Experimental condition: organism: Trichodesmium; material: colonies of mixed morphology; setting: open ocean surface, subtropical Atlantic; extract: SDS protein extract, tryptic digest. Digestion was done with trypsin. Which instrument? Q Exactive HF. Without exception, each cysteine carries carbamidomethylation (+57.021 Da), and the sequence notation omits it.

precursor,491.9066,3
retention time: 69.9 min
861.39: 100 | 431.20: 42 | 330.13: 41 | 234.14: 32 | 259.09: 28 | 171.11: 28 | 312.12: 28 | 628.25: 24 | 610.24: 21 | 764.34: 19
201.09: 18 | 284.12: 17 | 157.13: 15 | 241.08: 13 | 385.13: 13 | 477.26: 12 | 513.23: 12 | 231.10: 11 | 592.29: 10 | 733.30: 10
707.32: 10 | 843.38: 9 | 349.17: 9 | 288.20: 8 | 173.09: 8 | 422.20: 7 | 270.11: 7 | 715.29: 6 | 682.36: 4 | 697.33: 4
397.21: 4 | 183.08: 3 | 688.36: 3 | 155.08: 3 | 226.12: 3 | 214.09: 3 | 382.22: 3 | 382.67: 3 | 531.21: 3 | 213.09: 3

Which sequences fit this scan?
GIEEAIPGDDKDSK [0.99]

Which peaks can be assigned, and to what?
* 155.08 = internal PG
* 171.11 = b2
* 173.09 = internal EA-28
* 183.08 = internal EA-18
* 201.09 = internal EA
* 231.10 = internal EE-28
* 234.14 = y2
* 241.08 = internal EE-18
* 259.09 = internal EE
* 270.11 = internal PGD
* 312.12 = internal EEA-18
* 330.13 = internal EEA
* 349.17 = y3
* 382.67 = y7^2+
* 385.13 = internal PGDD
* 422.20 = y8-18^2+
* 431.20 = y8^2+
* 477.26 = y4
* 513.23 = internal PGDDK
* 592.29 = y5
* 628.25 = internal PGDDKD
* 707.32 = y6
* 764.34 = y7
* 843.38 = y8-18
* 861.39 = y8

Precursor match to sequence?
From the calculated m/z, 491.9071, an error of -1.0 ppm follows.

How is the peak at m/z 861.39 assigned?
That peak, m/z 861.39, is y8: the last 8 residues (PGDDKDSK), charge 1+.

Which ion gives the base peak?
The peak at m/z 861.39 is the ion y8, which here means the last 8 residues (PGDDKDSK), charge 1+.